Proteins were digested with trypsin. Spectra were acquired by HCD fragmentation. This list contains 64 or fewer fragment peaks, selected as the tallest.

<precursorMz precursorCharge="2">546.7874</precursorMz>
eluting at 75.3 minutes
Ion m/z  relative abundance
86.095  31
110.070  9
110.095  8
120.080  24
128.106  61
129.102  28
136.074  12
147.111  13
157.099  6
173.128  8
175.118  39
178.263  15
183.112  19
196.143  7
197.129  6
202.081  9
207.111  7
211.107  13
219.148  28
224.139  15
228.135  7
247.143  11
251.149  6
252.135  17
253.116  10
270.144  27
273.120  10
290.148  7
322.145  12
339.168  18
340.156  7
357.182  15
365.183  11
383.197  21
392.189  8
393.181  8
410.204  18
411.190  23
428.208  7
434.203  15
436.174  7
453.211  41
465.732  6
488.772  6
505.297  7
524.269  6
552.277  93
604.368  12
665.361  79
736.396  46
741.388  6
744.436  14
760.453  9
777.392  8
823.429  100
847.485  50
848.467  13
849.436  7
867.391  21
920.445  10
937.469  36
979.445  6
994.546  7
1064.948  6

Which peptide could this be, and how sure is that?
[Acetyl]-LNSAIVYDR (prob. 85%)

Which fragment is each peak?
86.095 [immonium L/I]; 128.106 [a1]; 136.074 [immonium Y]; 175.118 [y1]; 202.081 [int(NS)]; 252.135 [b2-H2O]; 253.116 [b2-NH3]; 270.144 [b2]; 273.120 [y2-NH3]; 290.148 [y2]; 339.168 [b3-H2O]; 357.182 [b3]; 410.204 [b4-H2O]; 411.190 [b4-NH3]; 428.208 [b4]; 453.211 [y3]; 524.269 [b5-NH3]; 552.277 [y4]; 665.361 [y5]; 736.396 [y6]; 823.429 [y7]; 920.445 [y8-NH3]; 937.469 [y8]

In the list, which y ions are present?
y1, y2, y3, y4, y5, y6, y7 and y8.

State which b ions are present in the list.
b2, b3 and b4.